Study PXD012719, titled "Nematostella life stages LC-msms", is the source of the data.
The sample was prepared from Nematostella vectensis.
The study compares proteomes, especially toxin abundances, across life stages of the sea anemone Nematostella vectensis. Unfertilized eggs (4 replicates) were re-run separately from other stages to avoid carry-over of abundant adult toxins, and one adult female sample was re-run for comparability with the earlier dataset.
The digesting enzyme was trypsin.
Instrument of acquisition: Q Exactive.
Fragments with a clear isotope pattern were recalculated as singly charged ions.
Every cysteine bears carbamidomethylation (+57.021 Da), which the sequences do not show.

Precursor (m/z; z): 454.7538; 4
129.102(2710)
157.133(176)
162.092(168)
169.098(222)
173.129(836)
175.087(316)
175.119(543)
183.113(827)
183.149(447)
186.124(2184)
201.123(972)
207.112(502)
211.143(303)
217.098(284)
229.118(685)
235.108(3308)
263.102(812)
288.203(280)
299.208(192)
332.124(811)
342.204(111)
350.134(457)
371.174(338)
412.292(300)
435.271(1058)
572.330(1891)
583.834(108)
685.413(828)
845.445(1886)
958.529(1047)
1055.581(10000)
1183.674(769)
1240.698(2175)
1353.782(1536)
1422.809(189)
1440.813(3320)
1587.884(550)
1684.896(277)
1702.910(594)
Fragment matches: y1 at 175.12, y2 at 288.20, y3 at 435.27, y4 at 572.33, y5 at 685.41, y6 at 845.45, y7 at 958.53, y8 at 1055.58, y9 at 1183.67, y10 at 1240.70, y11 at 1353.78, y12 at 1440.81, y13 at 1587.88, y14 at 1702.91, b2 at 229.12, y9-NH3(2+) at 583.83, y12-H2O at 1422.81, y14-H2O at 1684.90, a2 at 201.12, int(PL-CO) at 183.15, int(GK) at 186.12, int(FS-CO) at 207.11, int(PL) at 211.14, int(FS-H2O) at 217.10, int(FS) at 235.11, int(DF) at 263.10, int(LGK) at 299.21, int(DFS-H2O) at 332.12, int(DFS) at 350.13, int(PLC) at 371.17
Possible sequences:
- LDFSLGKPLCLHFLR | very strong, 99%
Explained intensity: 87%
Cleavages seen: 14 of 14
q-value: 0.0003
Protein's organism: Nematostella vectensis
Neutral mass: 1814.986 Da
Order taken from the database: none